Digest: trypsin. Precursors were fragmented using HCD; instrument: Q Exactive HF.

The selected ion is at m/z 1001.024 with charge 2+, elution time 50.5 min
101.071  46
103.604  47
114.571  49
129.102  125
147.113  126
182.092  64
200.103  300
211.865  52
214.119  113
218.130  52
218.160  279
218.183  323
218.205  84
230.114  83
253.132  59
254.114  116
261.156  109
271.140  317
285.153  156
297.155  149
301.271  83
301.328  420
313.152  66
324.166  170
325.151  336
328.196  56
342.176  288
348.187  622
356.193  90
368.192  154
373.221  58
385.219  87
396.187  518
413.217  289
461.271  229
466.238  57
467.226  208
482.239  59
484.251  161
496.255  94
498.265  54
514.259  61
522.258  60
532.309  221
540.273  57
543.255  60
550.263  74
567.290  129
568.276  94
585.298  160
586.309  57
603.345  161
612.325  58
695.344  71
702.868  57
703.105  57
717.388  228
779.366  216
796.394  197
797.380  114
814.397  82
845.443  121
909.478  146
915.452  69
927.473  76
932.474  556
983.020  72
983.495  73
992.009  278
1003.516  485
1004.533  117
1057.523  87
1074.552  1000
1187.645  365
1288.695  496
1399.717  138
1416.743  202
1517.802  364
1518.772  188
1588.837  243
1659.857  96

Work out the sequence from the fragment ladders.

Charge 2+ and m/z 1001.024 put the neutral mass of the precursor at 2000.033 Da.

y series, read from the C-terminus, starting from water plus a proton (19.018):
y1 147.113: +128.095 = K
y2 261.156: +114.043 = N
y3 348.187: +87.031 = S
y4 461.271: +113.084 = L/I
y5 532.309: +71.038 = A
y6 603.345: +71.036 = A
y7 717.388: +114.043 = N
y8 845.443: +128.055 = Q
y9 932.474: +87.031 = S
y10 1003.516: +71.042 = A
y11 1074.552: +71.036 = A
y12 1187.645: +113.093 = L/I
y13 1288.695: +101.050 = T
y14 1416.743: +128.048 = Q
y15 1517.802: +101.059 = T
y16 1588.837: +71.035 = A
y17 1659.857: +71.020 = A
Spacing between the final y ion and MH+: 341.18 = residues not identified by this step

b fragments, read from the N-terminus, starting with one proton (1.007):
b2 200.103: +199.096 = a gap that may be A + Q (this step gives no order)
b3 271.140: +71.037 = A
b4 342.176: +71.036 = A
b5 413.217: +71.041 = A
b6 484.251: +71.034 = A
b7 585.298: +101.047 = T
b9 814.397: +229.099 = a gap that may be Q + T (this step gives no order)

What the steps support is <gap 199.096>AAAATQTLAASQNAALSNK; they leave the rest open. Read L as L or I.

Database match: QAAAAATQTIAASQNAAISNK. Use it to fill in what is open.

199.096 Da is QA, whose residues add up to 199.096.
Peptide mass: 2000.029 Da (calculated).

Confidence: 0.99
Assigned peaks: 101.071 [a1] | 129.102 [y1-18] | 147.113 [y1] | 182.092 [b2-18] | 200.103 [b2] | 214.119 [internal AAA] | 230.114 [internal TQ] | 253.132 [b3-18] | 254.114 [b3-17] | 261.156 [y2] | 271.140 [b3] | 285.153 [internal AAAA] | 324.166 [b4-18] | 325.151 [b4-17] | 342.176 [b4] | 348.187 [y3] | 385.219 [a5] | 396.187 [b5-17] | 413.217 [b5] | 461.271 [y4] | 466.238 [b6-18] | 467.226 [b6-17] | 484.251 [b6] | 532.309 [y5] | 567.290 [b7-18] | 568.276 [b7-17] | 585.298 [b7] | 603.345 [y6] | 695.344 [b8-18] | 717.388 [y7] | 796.394 [b9-18] | 797.380 [b9-17] | 814.397 [b9] | 845.443 [y8] | 909.478 [b10-18] | 915.452 [y9-17] | 932.474 [y9] | 992.009 [prec-18^2+] | 1003.516 [y10] | 1057.523 [y11-17] | 1074.552 [y11] | 1187.645 [y12] | 1288.695 [y13] | 1399.717 [y14-17] | 1416.743 [y14] | 1517.802 [y15] | 1588.837 [y16] | 1659.857 [y17]